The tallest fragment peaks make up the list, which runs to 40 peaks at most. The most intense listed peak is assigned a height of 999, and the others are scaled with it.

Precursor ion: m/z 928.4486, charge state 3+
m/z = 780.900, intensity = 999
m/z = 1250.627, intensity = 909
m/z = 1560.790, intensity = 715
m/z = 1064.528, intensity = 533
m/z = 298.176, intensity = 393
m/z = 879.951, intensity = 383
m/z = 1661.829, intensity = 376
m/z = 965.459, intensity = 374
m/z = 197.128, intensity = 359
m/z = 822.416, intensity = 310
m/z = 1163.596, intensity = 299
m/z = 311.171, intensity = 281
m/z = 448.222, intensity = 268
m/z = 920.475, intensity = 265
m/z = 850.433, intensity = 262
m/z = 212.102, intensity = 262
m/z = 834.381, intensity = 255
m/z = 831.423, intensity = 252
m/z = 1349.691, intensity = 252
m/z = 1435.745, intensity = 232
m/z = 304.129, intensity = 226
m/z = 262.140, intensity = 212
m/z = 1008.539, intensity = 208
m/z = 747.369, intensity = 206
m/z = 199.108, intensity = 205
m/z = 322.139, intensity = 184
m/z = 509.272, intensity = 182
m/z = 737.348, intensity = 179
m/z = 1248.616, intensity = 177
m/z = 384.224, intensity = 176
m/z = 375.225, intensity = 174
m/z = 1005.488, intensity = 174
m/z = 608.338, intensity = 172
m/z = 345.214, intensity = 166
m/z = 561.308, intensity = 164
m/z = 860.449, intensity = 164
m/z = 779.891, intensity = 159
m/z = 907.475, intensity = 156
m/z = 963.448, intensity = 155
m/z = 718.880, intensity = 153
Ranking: {"SLGM[+15.9949]SLDFHETKDGFELIADLPGM[+15.9949]K": 0.60}
Measured neutral mass: 2782.324 Da
Peak assignments: 448.222 = y(4) | 747.369 = y(7) | 384.224 = y(4)-CH4SO | 561.308 = y(5) | 860.449 = y(8)

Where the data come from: Species sampled: Ectocarpus siliculosus. Experimental condition: strain: Ec32; material: histones from isolated nuclei; extract: acid-extracted histones, SDS-PAGE gel band, protease digest. The protease used was trypsin. Mass spectrometer Q Exactive HF-X, fragmentation HCD.